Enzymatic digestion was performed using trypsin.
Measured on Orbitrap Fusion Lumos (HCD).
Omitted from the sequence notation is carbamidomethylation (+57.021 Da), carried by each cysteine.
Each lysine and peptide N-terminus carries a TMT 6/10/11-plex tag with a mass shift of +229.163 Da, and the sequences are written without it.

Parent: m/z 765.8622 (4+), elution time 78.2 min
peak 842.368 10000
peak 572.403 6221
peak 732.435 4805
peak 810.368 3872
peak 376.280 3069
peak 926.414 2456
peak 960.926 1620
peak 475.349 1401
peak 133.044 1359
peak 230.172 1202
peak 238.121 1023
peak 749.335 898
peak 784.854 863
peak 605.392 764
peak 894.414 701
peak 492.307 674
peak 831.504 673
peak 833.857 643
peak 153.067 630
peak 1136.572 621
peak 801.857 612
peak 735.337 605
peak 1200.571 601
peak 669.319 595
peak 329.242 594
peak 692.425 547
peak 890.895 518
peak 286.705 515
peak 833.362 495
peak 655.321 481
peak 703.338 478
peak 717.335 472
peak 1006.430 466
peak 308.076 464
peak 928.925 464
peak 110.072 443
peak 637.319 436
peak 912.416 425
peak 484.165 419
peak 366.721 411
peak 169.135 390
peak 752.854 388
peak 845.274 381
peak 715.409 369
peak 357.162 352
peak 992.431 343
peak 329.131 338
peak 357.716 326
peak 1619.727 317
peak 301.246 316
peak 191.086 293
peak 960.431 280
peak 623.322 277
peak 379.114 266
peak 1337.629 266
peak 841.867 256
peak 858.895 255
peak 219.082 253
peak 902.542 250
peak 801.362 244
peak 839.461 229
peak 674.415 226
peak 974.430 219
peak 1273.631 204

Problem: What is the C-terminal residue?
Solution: K (lysine).

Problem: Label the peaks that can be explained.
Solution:
ion	m/z
y1	376.280
y2	475.349
y3	572.403
y3^2	286.705
y4	732.435
y4^2	366.721
y5	831.504
y6	902.542
b1	329.242
b2	492.307
b3	605.392
b4	692.425
b5	839.461
b8	1200.571
b9	1337.629
b9^2	669.319
b10^2	749.335
b11^2	784.854
b12^2	842.368
b13^2	890.895
b14^2	926.414
b15^2	1006.430
y4-NH3	715.409
b4-H2O	674.415
b8-CH4SO	1136.572
b9-CH4SO	1273.631
b12-CH4SO	1619.727
b12-H2O^2	833.362
b12-NH3^2	833.857
a1	301.246
int(M(ox)A-CO)	191.086
int(M(ox)A)	219.082
int(CM(ox))	308.076
int(PAC)	329.131
int(VCP)	357.162
int(ACM(ox))	379.114
int(HCAD)	484.165
Imm-H	110.072
Imm-C(cam)	133.044
whole tag	230.172

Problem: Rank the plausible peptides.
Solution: VYLSM(ox)SCNHCADPACM(ox)AVCPVK
ID confidence: 99%

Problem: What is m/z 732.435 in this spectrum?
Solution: Peak at m/z 732.435, assigned y4: the last 4 residues (CPVK), charge 1+.

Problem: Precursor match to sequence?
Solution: The expected m/z is 765.8541, making the error +10.6 ppm.